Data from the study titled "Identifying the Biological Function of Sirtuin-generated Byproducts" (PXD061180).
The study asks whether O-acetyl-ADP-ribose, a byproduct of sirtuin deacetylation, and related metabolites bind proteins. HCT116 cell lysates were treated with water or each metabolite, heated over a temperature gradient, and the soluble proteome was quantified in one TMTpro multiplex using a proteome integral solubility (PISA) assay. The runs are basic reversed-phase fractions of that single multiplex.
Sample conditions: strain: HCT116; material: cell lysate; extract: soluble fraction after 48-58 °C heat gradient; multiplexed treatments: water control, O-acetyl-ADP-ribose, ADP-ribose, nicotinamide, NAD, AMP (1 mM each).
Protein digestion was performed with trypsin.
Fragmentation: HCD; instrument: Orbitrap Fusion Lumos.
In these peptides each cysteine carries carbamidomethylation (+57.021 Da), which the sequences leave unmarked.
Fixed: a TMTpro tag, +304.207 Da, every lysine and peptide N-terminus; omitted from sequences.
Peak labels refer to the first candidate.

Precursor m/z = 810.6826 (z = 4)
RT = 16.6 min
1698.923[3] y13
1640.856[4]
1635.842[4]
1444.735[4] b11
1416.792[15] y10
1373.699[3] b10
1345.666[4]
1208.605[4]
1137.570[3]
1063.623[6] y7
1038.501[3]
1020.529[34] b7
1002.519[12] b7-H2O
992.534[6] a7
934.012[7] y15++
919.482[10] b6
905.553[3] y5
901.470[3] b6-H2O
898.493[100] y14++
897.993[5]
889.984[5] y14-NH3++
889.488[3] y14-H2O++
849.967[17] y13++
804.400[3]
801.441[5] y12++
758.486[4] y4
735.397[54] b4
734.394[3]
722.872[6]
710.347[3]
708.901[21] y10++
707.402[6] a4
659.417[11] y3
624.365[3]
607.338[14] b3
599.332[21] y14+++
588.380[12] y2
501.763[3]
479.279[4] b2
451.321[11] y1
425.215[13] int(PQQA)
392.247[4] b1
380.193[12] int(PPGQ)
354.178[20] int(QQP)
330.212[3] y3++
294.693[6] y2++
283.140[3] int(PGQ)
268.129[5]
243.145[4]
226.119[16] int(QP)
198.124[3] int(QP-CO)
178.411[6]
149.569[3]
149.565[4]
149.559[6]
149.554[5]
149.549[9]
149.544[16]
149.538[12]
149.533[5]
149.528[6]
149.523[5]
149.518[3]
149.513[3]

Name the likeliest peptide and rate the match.
1) SSQQPSTPQQAPPGQPQQGTFVAHK | almost certain, 99%

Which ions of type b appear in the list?
b1, b2, b3, b4, b6, b7, b10 and b11.

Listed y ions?
y1, y2, y3, y4, y5, y7, y10, y12, y13, y14 and y15.

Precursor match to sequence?
That is an error of +1.0 ppm, since the calculated m/z is 810.6818.

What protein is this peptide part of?
Zinc finger CCCH domain-containing protein 18 (ZC3H18, Q86VM9), residues 790 to 814.